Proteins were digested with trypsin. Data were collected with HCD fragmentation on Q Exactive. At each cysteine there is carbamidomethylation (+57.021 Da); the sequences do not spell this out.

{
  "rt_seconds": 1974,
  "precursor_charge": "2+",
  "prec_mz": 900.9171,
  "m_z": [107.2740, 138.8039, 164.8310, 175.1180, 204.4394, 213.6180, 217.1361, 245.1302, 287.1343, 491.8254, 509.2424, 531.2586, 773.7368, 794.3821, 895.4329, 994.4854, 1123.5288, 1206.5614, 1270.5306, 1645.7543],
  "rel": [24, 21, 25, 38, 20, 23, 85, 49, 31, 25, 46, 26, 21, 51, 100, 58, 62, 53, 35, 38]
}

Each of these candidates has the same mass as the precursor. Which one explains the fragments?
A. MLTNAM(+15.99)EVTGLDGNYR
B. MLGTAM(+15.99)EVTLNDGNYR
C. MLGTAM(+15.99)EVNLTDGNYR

Result: A, MLTNAM(+15.99)EVTGLDGNYR. Series b and y, matched ions: 8 for A, 3 for B and 3 for C.

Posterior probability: 0.99
Identified fragments: [(895.4329, "y8"), (217.1361, "a2"), (1123.5288, "y10"), (994.4854, "y9"), (1206.5614, "y11-CH4SO"), (794.3821, "y7"), (245.1302, "b2"), (509.2424, "y4"), (175.1180, "y1"), (287.1343, "int(TNA)"), (531.2586, "b5")]